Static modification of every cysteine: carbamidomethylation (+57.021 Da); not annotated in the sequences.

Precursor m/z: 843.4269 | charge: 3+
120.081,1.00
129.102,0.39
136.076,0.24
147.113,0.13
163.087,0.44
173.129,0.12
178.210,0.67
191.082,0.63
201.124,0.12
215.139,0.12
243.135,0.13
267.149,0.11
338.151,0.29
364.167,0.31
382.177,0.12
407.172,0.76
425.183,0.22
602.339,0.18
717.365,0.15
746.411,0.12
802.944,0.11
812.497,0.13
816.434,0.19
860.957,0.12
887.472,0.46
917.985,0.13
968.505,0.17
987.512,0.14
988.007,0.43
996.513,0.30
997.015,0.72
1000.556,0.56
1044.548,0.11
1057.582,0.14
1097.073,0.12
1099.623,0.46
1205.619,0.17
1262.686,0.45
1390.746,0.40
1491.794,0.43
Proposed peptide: [Acetyl]-FFSIGTNDLTQYVLAVDRGNQK - 90%
Molecular formula: C113H174N30O36
Backbone bonds with an ion: 12 of 21
Observed mass: 2527.259 Da
Stretches of unproven order: F1-I4, G5-D8, R18-Q21
Identified fragments:
120.081,1.00 Imm-F
129.102,0.39 y1-H2O
136.076,0.24 Imm-Y
147.113,0.13 y1
163.087,0.44 ?
173.129,0.12 int(SI-CO)
178.210,0.67 ?
191.082,0.63 ?
201.124,0.12 int(SI)
215.139,0.12 int(LT)
243.135,0.13 ?
267.149,0.11 ?
338.151,0.29 ?
364.167,0.31 ?
382.177,0.12 ?
407.172,0.76 ?
425.183,0.22 ?
602.339,0.18 y5
717.365,0.15 y6
746.411,0.12 ?
802.944,0.11 y14(2+)
812.497,0.13 ?
816.434,0.19 y7
860.957,0.12 ?
887.472,0.46 y8
917.985,0.13 ?
968.505,0.17 ?
987.512,0.14 y18-H2O(2+)
988.007,0.43 y18-NH3(2+)
996.513,0.30 y18(2+)
997.015,0.72 ?
1000.556,0.56 y9
1044.548,0.11 y19-NH3(2+)
1057.582,0.14 ?
1097.073,0.12 ?
1099.623,0.46 y10
1205.619,0.17 ?
1262.686,0.45 y11
1390.746,0.40 y12
1491.794,0.43 y13

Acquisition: This sample is of Borreliella burgdorferi origin. Conditions of this sample: run type: fraction series; strain: B31-5A4; extract: total proteome, high pH reversed-phase fractionation; fraction: fraction 12.